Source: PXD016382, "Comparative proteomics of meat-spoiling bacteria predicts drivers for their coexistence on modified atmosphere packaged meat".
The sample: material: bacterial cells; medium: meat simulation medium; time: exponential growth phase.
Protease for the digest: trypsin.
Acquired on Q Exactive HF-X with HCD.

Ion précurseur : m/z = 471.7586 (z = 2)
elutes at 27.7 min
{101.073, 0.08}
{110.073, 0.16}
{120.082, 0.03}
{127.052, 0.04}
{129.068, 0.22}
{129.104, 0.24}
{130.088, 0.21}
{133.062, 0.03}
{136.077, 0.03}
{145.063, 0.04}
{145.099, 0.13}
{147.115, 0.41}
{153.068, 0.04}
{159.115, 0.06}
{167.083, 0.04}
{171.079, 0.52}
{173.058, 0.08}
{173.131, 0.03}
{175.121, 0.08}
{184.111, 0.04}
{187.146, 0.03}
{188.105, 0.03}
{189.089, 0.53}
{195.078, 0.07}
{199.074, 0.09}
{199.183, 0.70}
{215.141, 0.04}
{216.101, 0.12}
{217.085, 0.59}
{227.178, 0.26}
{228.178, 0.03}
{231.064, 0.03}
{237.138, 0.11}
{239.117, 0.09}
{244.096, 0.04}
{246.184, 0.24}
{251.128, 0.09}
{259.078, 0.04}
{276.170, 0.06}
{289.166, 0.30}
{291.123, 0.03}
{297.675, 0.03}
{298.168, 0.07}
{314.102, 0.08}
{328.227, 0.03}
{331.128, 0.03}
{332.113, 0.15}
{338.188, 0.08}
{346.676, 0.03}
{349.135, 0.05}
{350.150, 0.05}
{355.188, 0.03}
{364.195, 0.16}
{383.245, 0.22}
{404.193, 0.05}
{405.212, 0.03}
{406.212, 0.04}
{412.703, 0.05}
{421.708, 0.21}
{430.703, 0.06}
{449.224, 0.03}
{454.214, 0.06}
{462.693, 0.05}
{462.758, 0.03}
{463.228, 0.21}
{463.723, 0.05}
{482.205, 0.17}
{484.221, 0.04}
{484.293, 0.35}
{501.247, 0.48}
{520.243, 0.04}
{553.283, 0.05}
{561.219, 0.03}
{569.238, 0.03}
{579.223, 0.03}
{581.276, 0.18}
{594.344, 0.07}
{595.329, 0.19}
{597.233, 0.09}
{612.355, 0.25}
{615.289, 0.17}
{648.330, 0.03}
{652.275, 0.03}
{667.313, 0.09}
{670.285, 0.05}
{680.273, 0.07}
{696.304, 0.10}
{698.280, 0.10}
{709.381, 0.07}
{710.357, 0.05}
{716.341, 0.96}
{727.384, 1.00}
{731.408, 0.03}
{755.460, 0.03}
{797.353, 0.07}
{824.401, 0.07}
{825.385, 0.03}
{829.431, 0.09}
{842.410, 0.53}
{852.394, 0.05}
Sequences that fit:
1) IITNPDGGR (confidence 99%)
PTMs: none
Molecular formula: C39H67N13O14
Precursor error: +10.2 ppm
Explained intensity: 24%
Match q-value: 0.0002
Precursor neutral mass: 941.503 Da
Order not fixed by the main ion series: none
Fragment ions:
| m/z | ion |
|---|---|
| 175.12 | y1 |
| 199.18 | a2 |
| 227.18 | b2 |
| 251.13 | y5^2 |
| 289.17 | y3 |
| 328.23 | b3 |
| 404.19 | y4 |
| 406.21 | y8-18^2 |
| 462.76 | precursor-18^2 |
| 484.22 | y5-17 |
| 501.25 | y5 |
| 615.29 | y6 |
| 716.34 | y7 |
| 829.43 | y8 |